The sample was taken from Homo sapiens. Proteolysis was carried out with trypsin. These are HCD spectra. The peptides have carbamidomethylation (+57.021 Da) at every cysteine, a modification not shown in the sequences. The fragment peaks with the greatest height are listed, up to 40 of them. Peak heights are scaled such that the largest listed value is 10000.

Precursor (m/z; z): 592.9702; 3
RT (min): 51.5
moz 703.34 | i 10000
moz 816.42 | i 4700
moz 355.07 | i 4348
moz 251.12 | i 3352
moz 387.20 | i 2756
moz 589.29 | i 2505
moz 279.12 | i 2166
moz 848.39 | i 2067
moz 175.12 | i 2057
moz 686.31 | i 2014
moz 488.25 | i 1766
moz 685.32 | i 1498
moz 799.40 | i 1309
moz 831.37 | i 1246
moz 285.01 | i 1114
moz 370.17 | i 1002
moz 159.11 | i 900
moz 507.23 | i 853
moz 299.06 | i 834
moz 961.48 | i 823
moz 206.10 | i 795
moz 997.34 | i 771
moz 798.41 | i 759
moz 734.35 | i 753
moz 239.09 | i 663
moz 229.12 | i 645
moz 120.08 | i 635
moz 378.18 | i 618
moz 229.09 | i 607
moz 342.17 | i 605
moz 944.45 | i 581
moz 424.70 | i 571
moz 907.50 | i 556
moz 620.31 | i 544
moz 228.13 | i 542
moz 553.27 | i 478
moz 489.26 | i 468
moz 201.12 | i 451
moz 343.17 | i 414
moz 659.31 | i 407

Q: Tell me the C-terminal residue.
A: Arginine (R)

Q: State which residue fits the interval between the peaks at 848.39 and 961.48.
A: They sit 113.09 apart, and that matches leucine or isoleucine (L/I) (residue mass 113.08).

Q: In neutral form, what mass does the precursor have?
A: 1775.889 Da [(m/z − 1.00728) × 3].

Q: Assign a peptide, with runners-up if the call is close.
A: MFVELNNLLNTTPDR - 99%

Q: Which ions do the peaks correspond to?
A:
703.34  y6
816.42  y7
251.12  a2
387.20  y3
589.29  y5
279.12  b2
848.39  b7
175.12  y1
686.31  y6-NH3
488.25  y4
685.32  y6-H2O
799.40  y7-NH3
831.37  b7-NH3
370.17  y3-NH3
507.23  b4
961.48  b8
798.41  y7-H2O
734.35  b6
229.12  int(VE)
120.08  imm F
378.18  b3
229.09  int(NN)
944.45  b8-NH3
620.31  b5
228.13  int(LN)
201.12  int(VE-CO)
343.17  y6-H2O²⁺

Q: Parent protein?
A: Elongator complex protein 6 (ELP6, Q0PNE2), residues 1 to 15.